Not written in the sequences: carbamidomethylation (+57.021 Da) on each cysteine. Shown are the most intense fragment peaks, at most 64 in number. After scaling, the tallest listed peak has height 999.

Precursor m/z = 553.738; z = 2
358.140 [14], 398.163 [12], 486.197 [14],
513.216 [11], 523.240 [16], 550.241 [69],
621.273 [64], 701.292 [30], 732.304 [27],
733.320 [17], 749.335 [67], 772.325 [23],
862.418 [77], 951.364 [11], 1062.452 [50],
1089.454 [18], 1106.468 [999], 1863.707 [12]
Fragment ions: y5 at 550.241 | y6 +A at 621.273 | y7 +Q at 749.335 | y8 +I at 862.418 | b3 +M[Oxidation]D[Dehydrated]I at 358.140 | b4 +Q at 486.197 | b7 +AGS at 701.292 | b8 +A at 772.325 | y7-NH3 at 732.304 | precursor at 1106.468
Best match: M[Oxidation]D[Dehydrated]IQAGSACR
How sure: 90%
Modifications: oxidation on M1 and dehydration on D2 | Explained intensity: 90% | Bonds covered: 6 of 9

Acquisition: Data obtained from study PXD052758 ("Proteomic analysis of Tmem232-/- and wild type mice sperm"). Biological source: Mus musculus. Sample details: material: sperm from caudal epididymis; time: 8 weeks old; multiplexed genotypes: Tmem232 knockout and wild type. The proteins had been digested by trypsin. The instrument was timsTOF Pro. Fragment peaks have been charge-reduced to 1+ wherever their charge could be determined.